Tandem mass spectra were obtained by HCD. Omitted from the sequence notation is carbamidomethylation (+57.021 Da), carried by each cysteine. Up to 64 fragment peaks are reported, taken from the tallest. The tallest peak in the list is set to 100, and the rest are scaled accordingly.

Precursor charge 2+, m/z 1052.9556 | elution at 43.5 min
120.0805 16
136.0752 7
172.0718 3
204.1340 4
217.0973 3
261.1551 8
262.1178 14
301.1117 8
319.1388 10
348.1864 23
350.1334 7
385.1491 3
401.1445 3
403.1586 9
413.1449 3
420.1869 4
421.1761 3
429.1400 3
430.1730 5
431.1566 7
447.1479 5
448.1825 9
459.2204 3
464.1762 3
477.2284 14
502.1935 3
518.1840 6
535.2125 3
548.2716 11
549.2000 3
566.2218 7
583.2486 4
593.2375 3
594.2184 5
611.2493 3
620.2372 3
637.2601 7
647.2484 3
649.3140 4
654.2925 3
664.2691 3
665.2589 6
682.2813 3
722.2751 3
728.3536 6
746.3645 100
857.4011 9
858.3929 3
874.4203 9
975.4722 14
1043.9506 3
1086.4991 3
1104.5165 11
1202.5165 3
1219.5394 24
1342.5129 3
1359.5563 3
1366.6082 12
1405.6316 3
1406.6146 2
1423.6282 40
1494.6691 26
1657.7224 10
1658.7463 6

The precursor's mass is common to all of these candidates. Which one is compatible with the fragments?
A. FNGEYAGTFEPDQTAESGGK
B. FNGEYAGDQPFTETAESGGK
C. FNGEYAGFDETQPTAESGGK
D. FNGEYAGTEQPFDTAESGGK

FNGEYAGFDETQPTAESGGK, candidate C. Matched b and y fragment ions: 15 for A, 15 for B, 21 for C and 15 for D.

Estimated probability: 98%
Annotation: 120.08 F immonium, 136.08 Y immonium, 172.07 internal NG, 204.13 y2, 261.16 y3, 262.12 b2, 301.11 internal NGE, 319.14 b3, 348.19 y4, 350.13 internal GEY, 420.19 a4, 430.17 b4-H2O, 431.16 b4-NH3, 448.18 b4, 459.22 y5-H2O, 464.18 internal NGEY, 477.23 y5, 548.27 y6, 583.25 a5, 593.24 b5-H2O, 594.22 b5-NH3, 611.25 b5, 649.31 y7, 664.27 b6-H2O, 665.26 b6-NH3, 682.28 b6, 722.28 b7-NH3, 728.35 y8-H2O, 746.36 y8, 857.40 y9-NH3, 874.42 y9, 975.47 y10, 1043.95 p-H2O^2, 1086.50 y11-H2O, 1104.52 y11, 1202.52 y12-NH3, 1219.54 y12, 1342.51 b12-NH3, 1359.56 b12, 1366.61 y13, 1405.63 y14-H2O, 1406.61 y14-NH3, 1423.63 y14, 1494.67 y15, 1657.72 y16